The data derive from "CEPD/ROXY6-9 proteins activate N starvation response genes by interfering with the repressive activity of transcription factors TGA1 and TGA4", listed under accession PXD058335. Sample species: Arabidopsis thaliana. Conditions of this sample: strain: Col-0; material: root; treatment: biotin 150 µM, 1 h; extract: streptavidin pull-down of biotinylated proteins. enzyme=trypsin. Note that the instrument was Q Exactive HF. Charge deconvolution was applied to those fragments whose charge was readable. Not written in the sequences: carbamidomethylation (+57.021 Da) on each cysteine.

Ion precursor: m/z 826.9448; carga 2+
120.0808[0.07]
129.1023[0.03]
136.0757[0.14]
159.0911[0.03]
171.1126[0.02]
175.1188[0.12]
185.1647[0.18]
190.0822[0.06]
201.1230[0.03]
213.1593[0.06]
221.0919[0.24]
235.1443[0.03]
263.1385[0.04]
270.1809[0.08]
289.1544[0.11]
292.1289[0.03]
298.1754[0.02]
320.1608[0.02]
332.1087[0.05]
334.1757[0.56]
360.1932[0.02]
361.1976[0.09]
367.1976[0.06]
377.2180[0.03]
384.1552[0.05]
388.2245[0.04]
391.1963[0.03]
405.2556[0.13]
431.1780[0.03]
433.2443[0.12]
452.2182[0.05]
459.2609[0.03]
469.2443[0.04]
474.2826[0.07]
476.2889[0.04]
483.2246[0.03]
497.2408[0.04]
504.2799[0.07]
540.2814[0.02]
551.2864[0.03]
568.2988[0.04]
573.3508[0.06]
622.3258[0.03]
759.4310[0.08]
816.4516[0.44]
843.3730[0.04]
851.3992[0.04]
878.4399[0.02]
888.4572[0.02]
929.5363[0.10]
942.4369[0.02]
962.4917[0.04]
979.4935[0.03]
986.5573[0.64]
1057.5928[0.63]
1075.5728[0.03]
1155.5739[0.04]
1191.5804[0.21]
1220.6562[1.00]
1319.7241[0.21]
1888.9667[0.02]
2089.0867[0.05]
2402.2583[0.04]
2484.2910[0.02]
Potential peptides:
1. YGLVYAGIGWVIWR (0.90)
Modifications: none
Calculated mass: 1651.8875 Da
Precursor error: -7.5 ppm
Backbone bonds with an ion: 12 of 13
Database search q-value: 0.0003
Residues the ladder does not order: Y1-G2
Ions assigned: y1+ at 175.1188, y2+ at 361.1976, y3+ at 474.2826, y4+ at 573.3508, y5+ at 759.4310, y6+ at 816.4516, y7+ at 929.5363, y8+ at 986.5573, y9+ at 1057.5928, y10+ at 1220.6562, y11+ at 1319.7241, b2+ at 221.0919, b3+ at 334.1757, b4+ at 433.2443, int(GL) at 171.1126, int(LV-CO) at 185.1647, int(LV) at 213.1593, int(VY-CO) at 235.1443, int(VY) at 263.1385, int(GLV) at 270.1809, int(YAG) at 292.1289, int(VYAG) at 391.1963, imm(Y) at 136.0757, imm(W) at 159.0911